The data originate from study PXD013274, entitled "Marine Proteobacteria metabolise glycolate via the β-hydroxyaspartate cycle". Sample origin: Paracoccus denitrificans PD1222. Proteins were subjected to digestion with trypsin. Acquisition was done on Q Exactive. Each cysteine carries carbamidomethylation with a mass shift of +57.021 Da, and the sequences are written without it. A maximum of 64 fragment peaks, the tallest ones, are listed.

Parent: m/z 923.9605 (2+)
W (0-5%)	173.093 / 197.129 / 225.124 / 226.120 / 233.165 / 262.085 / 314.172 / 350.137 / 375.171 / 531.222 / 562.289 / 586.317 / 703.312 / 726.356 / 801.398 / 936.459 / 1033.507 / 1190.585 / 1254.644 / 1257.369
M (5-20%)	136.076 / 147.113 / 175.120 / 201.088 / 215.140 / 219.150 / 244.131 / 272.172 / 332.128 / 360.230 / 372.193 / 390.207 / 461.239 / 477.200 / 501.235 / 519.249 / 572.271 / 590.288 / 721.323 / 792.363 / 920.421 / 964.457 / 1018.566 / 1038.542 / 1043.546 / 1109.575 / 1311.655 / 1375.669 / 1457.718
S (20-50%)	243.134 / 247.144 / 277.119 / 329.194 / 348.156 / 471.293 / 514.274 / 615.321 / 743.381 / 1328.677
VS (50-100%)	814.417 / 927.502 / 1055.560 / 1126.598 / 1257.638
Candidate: ELFEAMAQIAQTGQGPR
Probability correct: 0.99
Mods: none
Precursor error: +1.1 ppm
Share of listed intensity explained: 78%
Species: Paracoccus denitrificans
Measured neutral mass: 1845.906 Da
Order taken from the database: E1-L2, G13-Q14
Matched peaks:
175.12 → y1
272.17 → y2
329.19 → y3
514.27 → y5
615.32 → y6
743.38 → y7
814.42 → y8
927.50 → y9
1055.56 → y10
1126.60 → y11
1257.64 → y12
1328.68 → y13
1457.72 → y14
243.13 → b2
390.21 → b3
519.25 → b4
590.29 → b5
721.32 → b6
792.36 → b7
920.42 → b8
1033.51 → b9
726.36 → y7-NH3
1038.54 → y10-NH3
1109.58 → y11-NH3
1311.66 → y13-NH3
225.12 → b2-H2O
372.19 → b3-H2O
501.24 → b4-H2O
572.27 → b5-H2O
703.31 → b6-H2O
215.14 → a2
562.29 → a5
173.09 → EA-CO internal
201.09 → EA internal
277.12 → FE internal
332.13 → EAM internal
348.16 → FEA internal
461.24 → LFEA internal